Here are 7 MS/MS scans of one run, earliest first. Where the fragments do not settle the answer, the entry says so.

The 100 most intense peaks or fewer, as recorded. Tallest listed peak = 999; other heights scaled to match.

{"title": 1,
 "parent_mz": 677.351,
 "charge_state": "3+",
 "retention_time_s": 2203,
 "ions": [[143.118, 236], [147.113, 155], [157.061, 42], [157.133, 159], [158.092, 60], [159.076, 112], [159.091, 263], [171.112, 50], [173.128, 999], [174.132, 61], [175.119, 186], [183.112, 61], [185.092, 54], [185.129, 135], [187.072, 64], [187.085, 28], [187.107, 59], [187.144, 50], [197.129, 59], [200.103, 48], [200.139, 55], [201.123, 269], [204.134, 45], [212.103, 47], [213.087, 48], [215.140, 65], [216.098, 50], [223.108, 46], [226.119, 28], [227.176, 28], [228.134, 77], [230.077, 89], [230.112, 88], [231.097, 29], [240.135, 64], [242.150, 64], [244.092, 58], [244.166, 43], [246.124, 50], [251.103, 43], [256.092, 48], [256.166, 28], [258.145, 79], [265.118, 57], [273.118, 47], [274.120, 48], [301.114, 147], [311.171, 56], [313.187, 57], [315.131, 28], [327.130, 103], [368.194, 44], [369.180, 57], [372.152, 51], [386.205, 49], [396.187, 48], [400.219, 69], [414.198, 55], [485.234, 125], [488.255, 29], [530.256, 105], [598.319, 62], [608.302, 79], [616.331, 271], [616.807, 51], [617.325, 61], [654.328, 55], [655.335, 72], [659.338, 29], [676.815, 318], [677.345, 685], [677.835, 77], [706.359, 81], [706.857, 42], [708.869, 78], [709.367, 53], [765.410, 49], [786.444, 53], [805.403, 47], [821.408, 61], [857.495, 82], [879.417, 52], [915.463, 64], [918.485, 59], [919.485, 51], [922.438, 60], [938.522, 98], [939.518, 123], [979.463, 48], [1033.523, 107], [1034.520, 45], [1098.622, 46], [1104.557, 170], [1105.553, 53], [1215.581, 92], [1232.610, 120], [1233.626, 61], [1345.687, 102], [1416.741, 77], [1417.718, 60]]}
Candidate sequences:
1. SLGGDAIAIQADSSKPD[Carbamidomethyl]SIK, 0.60
2. SLGGDAIAIQADSSKPDSIK[Carbamidomethyl], 0.10
Positional isomers that this scan does not fully resolve.
Fragment assignments for the leading candidate:
ion	m/z
y(1)	147.113
a(2)	173.128
a(2) 13C	174.132
b(2)-H2O	183.112
b(2)	201.123
int. LGG	228.134
int. GGD	230.077
b(3)-H2O	240.135
int. GDA	244.092
int. AIA	256.166
b(3)	258.145
int. GGDA	301.114
int. AIQ	313.187
int. QAD	315.131
int. SSKP	400.219
int. SKPD[Carbamidomethyl]	485.234
y(5)-H2O	598.319
y(11)-NH3++	608.302
y(5)	616.331
y(11)++	616.807
y(13)++	708.869
y(13)++ 13C	709.367
y(14)++	765.410
y(18)++	915.463
y(8)	918.485
y(8) 13C	919.485
y(9)	1033.523
y(9) 13C	1034.520
y(10)	1104.557
y(10) 13C	1105.553
y(11)-NH3	1215.581
y(11)	1232.610
y(12)	1345.687
y(13)	1416.741

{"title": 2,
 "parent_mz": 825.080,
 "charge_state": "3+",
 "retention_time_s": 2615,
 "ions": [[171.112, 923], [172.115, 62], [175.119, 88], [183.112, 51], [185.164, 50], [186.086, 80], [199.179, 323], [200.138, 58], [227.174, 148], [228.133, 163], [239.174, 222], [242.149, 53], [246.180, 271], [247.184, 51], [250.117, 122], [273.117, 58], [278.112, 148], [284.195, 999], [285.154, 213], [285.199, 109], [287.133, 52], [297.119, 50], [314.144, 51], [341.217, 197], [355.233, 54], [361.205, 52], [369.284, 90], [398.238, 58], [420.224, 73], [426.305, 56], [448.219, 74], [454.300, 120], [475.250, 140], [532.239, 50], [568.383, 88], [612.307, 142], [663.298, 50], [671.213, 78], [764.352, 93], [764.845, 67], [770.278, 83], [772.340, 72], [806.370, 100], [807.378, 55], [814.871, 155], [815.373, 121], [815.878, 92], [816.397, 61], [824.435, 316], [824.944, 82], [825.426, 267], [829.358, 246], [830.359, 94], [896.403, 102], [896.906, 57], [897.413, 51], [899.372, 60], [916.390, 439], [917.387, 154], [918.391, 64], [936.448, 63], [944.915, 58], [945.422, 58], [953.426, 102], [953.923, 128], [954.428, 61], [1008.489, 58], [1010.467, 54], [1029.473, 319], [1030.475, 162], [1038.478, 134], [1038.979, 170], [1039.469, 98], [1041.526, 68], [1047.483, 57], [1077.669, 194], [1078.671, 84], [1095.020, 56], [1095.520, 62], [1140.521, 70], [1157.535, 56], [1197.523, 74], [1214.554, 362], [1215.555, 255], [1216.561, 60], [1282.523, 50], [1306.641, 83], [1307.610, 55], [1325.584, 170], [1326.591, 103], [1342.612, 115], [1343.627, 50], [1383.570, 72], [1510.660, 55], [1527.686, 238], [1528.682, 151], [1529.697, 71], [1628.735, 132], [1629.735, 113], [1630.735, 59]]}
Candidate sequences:
1. AVLIGINYTGQQGQLSGC[Carbamidomethyl]HNDVK via the M+1 peak, 0.99
Bond coverage: 19 of 22
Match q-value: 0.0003
Taxon: Phaeodactylum tricornutum
Fragment assignments:
ion	m/z
b(2)	171.112
b(2) 13C	172.115
int. GQ	186.086
int. LI-CO	199.179
int. IN-CO	200.138
int. LI	227.174
int. IN	228.133
int. QL	242.149
y(2)	246.180
y(2) 13C	247.184
int. NY-CO	250.117
int. NY	278.112
b(3)	284.195
int. GIN	285.154
b(3) 13C	285.199
int. TGQ	287.133
int. GQQ	314.144
y(3)	361.205
int. IGIN	398.238
a(5)	426.305
int. GINY	448.219
b(5)	454.300
y(4)	475.250
y(5)	612.307
y(12)-NH3++	663.298
y(14)++	764.352
y(6)	772.340
y(15)++	814.871
y(15)++ 13C	815.373
y(15)++ 13C2	815.878
y(7)	829.358
y(7) 13C	830.359
y(16)++	896.403
y(16)++ 13C	896.906
y(16)++ 13C2	897.413
y(8)	916.390
y(8) 13C	917.387
y(8) 13C2	918.391
y(17)-NH3++	944.915
y(17)-NH3++ 13C	945.422
y(17)++	953.426
y(17)++ 13C	953.923
y(17)++ 13C2	954.428
y(9)	1029.473
y(9) 13C	1030.475
y(19)++	1038.478
y(19)++ 13C	1038.979
y(20)++	1095.020
y(20)++ 13C	1095.520
y(10)	1157.535
y(11)-NH3	1197.523
y(11)	1214.554
y(11) 13C	1215.555
y(11) 13C2	1216.561
y(12)-NH3	1325.584
y(12)-NH3 13C	1326.591
y(12)	1342.612
y(12) 13C	1343.627
y(14)-NH3	1510.660
y(14)	1527.686
y(14) 13C	1528.682
y(14) 13C2	1529.697
y(15)	1628.735
y(15) 13C	1629.735
y(15) 13C2	1630.735

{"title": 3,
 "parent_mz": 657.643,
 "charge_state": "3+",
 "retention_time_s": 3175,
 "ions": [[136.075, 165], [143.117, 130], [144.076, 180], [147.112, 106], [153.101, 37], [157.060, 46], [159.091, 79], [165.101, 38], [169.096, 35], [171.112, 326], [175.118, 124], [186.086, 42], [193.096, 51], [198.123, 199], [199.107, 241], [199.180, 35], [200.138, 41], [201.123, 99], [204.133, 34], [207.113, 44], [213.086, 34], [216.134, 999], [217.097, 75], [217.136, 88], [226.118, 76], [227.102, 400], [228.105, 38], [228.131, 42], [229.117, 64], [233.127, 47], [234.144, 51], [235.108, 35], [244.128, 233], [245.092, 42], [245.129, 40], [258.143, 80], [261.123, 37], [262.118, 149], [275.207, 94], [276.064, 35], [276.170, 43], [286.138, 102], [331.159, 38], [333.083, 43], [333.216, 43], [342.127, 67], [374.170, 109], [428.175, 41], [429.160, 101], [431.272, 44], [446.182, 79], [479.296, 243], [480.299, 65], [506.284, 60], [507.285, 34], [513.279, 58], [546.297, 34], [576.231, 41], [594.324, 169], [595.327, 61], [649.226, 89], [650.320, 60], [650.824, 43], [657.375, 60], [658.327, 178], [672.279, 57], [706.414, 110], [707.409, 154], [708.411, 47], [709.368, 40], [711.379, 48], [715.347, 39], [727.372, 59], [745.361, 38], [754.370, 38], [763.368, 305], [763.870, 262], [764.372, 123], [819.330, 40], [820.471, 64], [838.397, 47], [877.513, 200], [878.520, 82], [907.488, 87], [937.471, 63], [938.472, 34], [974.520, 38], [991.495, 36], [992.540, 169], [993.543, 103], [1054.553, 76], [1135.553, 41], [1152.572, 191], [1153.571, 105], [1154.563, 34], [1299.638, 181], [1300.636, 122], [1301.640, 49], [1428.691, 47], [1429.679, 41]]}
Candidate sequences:
1. [Carbamidomethyl]-SVSDPEFC[Carbamidomethyl]DGLIDGFKK, 0.70
Fragment assignments:
ion	m/z
int. GL-CO	143.117
y(1)	147.112
int. GL	171.112
int. PE-CO	199.107
int. ID-CO	201.123
int. DP	213.086
a(2)	216.134
a(2) 13C	217.136
b(2)-H2O	226.118
int. PE	227.102
int. PE 13C	228.105
int. ID	229.117
b(2)	244.128
b(2) 13C	245.129
y(2)	275.207
int. C[Carbamidomethyl]D	276.064
int. FK	276.170
int. DGL	286.138
b(3)	331.159
int. C[Carbamidomethyl]DG	333.083
int. DPE	342.127
int. PEF	374.170
b(4)-H2O	428.175
int. SDPE	429.160
b(4)	446.182
y(4)	479.296
y(4) 13C	480.299
y(5)	594.324
y(5) 13C	595.327
int. PEFC[Carbamidomethyl]D	649.226
y(11)++	650.320
y(11)++ 13C	650.824
b(6)	672.279
y(6)	707.409
y(6) 13C	708.411
y(13)-H2O++	754.370
y(13)++	763.368
y(13)++ 13C	763.870
y(13)++ 13C2	764.372
y(8)	877.513
y(8) 13C	878.520
y(9)-H2O	974.520
y(9)	992.540
y(9) 13C	993.543
y(10)-NH3	1135.553
y(10)	1152.572
y(10) 13C	1153.571
y(11)	1299.638
y(11) 13C	1300.636
y(11) 13C2	1301.640
y(12)	1428.691

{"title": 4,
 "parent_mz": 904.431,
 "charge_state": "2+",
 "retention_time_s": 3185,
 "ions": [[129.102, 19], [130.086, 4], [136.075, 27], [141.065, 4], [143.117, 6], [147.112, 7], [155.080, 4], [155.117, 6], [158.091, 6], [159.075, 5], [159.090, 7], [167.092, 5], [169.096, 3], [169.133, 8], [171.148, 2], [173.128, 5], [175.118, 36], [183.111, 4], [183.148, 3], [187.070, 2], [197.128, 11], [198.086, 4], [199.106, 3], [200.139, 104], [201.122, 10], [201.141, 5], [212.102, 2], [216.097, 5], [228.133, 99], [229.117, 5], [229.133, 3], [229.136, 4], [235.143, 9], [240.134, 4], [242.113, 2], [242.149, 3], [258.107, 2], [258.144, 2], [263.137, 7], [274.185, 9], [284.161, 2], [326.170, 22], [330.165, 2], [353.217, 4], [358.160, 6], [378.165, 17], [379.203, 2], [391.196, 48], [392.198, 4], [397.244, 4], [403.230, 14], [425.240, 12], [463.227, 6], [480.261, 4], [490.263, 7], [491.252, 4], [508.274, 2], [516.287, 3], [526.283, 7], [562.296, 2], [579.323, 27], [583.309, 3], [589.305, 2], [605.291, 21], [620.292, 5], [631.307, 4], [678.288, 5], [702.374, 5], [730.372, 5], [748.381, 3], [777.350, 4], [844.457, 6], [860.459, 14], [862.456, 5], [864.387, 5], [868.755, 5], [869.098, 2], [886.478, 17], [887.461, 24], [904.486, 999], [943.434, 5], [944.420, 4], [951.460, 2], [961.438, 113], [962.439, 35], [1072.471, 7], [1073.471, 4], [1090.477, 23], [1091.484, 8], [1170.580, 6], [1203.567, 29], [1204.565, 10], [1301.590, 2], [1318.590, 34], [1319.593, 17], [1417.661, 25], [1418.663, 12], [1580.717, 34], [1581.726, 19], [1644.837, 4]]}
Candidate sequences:
1. [Carbamidomethyl]-AVYVDLEPSVC[Carbamidomethyl]DEVR, 0.90
Bond coverage: 12 of 14
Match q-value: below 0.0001
Taxon: Phaeodactylum tricornutum
Fragment assignments:
ion	m/z
immonium Y	136.075
y(1)-NH3	158.091
y(1)	175.118
a(2)	200.139
int. DL-CO	201.122
a(2) 13C	201.141
b(2)	228.133
int. DL	229.117
b(2) 13C	229.136
int. VY-CO	235.143
int. VY	263.137
y(2)	274.185
int. PSV	284.161
int. DLE	358.160
int. YVD	378.165
b(3)	391.196
b(3) 13C	392.198
y(3)	403.230
b(4)	490.263
int. YVDL	491.252
b(5)	605.291
y(5)	678.288
y(6)	777.350
y(7)	864.387
y(8)-H2O	943.434
y(8)-NH3	944.420
y(8)	961.438
y(8) 13C	962.439
y(9)-H2O	1072.471
y(9)-H2O 13C	1073.471
y(9)	1090.477
y(9) 13C	1091.484
y(10)	1203.567
y(10) 13C	1204.565
y(11)	1318.590
y(11) 13C	1319.593
y(12)	1417.661
y(12) 13C	1418.663
y(13)	1580.717
y(13) 13C	1581.726

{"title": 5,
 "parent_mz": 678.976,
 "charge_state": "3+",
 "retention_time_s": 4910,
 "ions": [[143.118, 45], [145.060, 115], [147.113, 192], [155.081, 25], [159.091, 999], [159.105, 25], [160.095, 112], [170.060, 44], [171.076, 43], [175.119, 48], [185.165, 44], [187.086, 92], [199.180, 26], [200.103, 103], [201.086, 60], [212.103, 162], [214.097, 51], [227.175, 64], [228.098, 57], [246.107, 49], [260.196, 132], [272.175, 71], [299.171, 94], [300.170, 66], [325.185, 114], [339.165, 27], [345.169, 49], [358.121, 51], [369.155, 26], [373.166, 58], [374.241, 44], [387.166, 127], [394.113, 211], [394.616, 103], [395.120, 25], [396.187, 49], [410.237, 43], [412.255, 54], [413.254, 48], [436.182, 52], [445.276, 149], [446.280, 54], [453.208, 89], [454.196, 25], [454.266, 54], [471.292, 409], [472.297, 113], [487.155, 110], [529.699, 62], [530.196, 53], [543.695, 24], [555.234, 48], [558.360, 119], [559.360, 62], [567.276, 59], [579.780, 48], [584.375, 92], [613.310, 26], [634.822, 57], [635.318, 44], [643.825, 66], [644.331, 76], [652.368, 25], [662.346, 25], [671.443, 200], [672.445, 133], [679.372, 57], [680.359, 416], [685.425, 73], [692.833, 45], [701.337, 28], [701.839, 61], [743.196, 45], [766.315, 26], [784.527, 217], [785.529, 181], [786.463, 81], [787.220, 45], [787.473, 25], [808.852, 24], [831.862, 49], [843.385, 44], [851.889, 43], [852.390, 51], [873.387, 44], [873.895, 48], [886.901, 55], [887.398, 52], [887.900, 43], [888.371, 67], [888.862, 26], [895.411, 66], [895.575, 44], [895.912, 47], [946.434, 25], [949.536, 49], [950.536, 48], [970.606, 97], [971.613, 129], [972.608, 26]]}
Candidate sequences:
1. SGTSWDDWLYTTLPNLK and a calcium ion in place of two protons (+37.947 Da), position not fixed by the fragments, 0.90
Taxon: Phaeodactylum tricornutum
Fragment assignments:
ion	m/z
b(2)	145.060
y(1)	147.113
immonium W	159.091
immonium W 13C	160.095
b(3)-H2O	228.098
b(3)	246.107
y(2)	260.196
int. LPN	325.185
y(3)	374.241
y(4)-NH3	454.266
y(4)	471.292
y(4) 13C	472.297
y(5)	584.375
y(6)	685.425
y(11)-NH3++	692.833
y(11)++	701.337
y(7)	786.463
b(7)	787.220
y(7) 13C	787.473
y(13)-NH3++	843.385
y(13)++	851.889
y(13)++ 13C	852.390
y(14)-NH3++	886.901
y(14)-NH3++ 13C	887.398
y(14)-NH3++ 13C2	887.900
y(14)++	895.411
y(14)++ 13C	895.912
y(8)	949.536
y(8) 13C	950.536

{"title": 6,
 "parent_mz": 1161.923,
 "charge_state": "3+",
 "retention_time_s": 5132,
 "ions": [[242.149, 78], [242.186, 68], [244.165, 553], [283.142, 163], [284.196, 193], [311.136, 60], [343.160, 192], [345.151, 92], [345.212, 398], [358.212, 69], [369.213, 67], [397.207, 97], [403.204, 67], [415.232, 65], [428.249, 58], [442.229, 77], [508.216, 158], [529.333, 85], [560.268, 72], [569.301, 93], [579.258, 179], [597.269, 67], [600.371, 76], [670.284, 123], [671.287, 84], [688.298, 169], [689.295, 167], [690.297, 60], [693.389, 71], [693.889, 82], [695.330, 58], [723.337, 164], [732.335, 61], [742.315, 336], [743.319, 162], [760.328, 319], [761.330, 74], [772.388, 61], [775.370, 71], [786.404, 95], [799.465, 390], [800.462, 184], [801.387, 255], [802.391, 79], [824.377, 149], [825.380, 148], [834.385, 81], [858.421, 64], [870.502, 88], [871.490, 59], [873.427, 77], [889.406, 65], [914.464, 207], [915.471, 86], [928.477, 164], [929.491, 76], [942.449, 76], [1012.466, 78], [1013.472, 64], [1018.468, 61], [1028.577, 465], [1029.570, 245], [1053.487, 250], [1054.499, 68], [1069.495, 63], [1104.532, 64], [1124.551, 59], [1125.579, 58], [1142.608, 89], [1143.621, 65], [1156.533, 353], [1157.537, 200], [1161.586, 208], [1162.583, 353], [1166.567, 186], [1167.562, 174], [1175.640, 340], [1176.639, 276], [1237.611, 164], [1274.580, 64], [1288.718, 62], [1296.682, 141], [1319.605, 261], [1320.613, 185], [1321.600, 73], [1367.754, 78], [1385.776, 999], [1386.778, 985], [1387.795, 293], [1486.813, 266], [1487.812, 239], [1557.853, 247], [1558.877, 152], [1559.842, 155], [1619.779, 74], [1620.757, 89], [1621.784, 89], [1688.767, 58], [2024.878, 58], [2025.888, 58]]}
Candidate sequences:
1. YFGGTYAPEGIYYTTQLATPIFGTAGAAAALTPK via the M+1 peak, 0.95
Bond coverage: 16 of 33
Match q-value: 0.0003
Taxon: Phaeodactylum tricornutum
Fragment assignments:
ion	m/z
int. QL	242.149
y(2)	244.165
a(2)	283.142
b(2)	311.136
y(3)	345.212
int. PIF	358.212
int. PEGI	397.207
int. PIFG	415.232
b(5)-H2O	508.216
y(5)	529.333
int. PEGIY	560.268
y(6)	600.371
y(15)++	693.389
y(15)++ 13C	693.889
int. PEGIYY	723.337
a(7)	732.335
b(7)-H2O	742.315
b(7)-H2O 13C	743.319
b(7)	760.328
b(7) 13C	761.330
y(9)	799.465
y(9) 13C	800.462
y(10)	870.502
y(12)	1028.577
b(11)	1156.533
b(11) 13C	1157.537
precursor+++	1161.586
y(13)	1175.640
y(13) 13C	1176.639
y(14)	1288.718
b(12)	1319.605
b(12) 13C	1320.613
y(15)-H2O	1367.754
y(15)	1385.776
y(15) 13C	1386.778
y(16)	1486.813
y(16) 13C	1487.812
y(17)	1557.853

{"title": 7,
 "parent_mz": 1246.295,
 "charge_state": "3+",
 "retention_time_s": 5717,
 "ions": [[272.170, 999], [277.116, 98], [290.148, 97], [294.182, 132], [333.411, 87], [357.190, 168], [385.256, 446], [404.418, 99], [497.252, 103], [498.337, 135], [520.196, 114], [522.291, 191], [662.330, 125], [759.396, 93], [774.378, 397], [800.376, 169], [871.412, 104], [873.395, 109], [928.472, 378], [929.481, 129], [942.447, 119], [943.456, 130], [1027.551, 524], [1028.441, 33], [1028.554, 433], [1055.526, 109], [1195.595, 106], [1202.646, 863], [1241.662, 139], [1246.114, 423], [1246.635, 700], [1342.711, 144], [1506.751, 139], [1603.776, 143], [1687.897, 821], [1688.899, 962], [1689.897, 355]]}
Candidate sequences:
1. VWAFASPPVLDYDAALAC[Carbamidomethyl]TPFTTTIVNNSDIIPR via the M+1 peak, 0.90
Bond coverage: 12 of 33
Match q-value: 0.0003
Taxon: Phaeodactylum tricornutum
Fragment assignments:
ion	m/z
y(2)	272.170
int. AFA	290.148
int. PPV	294.182
b(3)	357.190
y(3)	385.256
y(4)	498.337
int. PPVLD	522.291
b(6)	662.330
y(8)	928.472
y(8) 13C	929.481
y(9)	1027.551
y(9) 13C	1028.554
y(22)++	1195.595
y(11)	1241.662
y(12)	1342.711
b(15)	1603.776
y(15)	1687.897
y(15) 13C	1688.899
y(15) 13C2	1689.897

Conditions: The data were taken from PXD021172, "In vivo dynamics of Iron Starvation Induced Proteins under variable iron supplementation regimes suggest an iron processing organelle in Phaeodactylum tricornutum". The origin of the sample is Phaeodactylum tricornutum. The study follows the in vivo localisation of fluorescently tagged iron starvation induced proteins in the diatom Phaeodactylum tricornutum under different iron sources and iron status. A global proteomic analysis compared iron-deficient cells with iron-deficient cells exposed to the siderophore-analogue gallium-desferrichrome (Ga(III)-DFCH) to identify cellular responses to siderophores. Protein digestion was performed with trypsin. Instrument of acquisition: Q Exactive Plus.